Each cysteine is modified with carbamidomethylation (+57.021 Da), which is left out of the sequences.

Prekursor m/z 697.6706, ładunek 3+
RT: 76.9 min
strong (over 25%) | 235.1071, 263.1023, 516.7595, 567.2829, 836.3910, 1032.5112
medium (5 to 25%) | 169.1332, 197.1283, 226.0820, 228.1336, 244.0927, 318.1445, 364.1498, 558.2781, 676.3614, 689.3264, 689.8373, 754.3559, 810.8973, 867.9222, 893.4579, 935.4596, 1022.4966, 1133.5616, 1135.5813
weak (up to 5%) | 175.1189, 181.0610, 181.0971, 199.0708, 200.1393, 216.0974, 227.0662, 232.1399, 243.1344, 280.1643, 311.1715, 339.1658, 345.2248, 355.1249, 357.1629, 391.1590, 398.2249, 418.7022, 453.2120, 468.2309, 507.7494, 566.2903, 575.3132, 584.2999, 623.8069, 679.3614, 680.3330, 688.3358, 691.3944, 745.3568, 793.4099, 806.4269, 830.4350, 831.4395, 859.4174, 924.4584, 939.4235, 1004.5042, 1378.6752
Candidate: ENLNLEDQIESDSSELKK, 99%
PTMs: none
Molecular formula: C86H143N23O37
Share of listed intensity explained: 23%
Backbone bonds with an ion: 10 of 17
Identified fragments: [(216.0974, "a2"), (226.0820, "b2-H2O"), (227.0662, "b2-NH3"), (244.0927, "b2"), (339.1658, "b3-H2O"), (453.2120, "b4-H2O"), (566.2903, "b5-H2O"), (567.2829, "b5-NH3"), (584.2999, "b5"), (623.8069, "y11-NH3 2+"), (689.8373, "y12 2+"), (691.3944, "y6"), (745.3568, "y13-H2O 2+"), (754.3559, "y13 2+"), (806.4269, "y7"), (810.8973, "y14 2+"), (859.4174, "y15-NH3 2+"), (867.9222, "y15 2+"), (893.4579, "y8"), (924.4584, "y16 2+"), (1004.5042, "y9-H2O"), (1022.4966, "y9"), (1135.5813, "y10"), (1378.6752, "y12")]
Likely co-fragmented peptide: DFTPVCTTELGR/2 at m/z 698.33, with y1 175.1189, y2 232.1399, b2 263.1023, y3 345.2248, b3 364.1498, y5 575.3132, y6 676.3614, y7 836.3910, y8 935.4596, y9 1032.5112, y10 1133.5616

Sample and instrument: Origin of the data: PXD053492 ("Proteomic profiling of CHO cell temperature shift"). This one is from Cricetulus griseus. The proteins had been digested by trypsin. The mass spectrometer used was Orbitrap Eclipse, with HCD as the fragmentation method.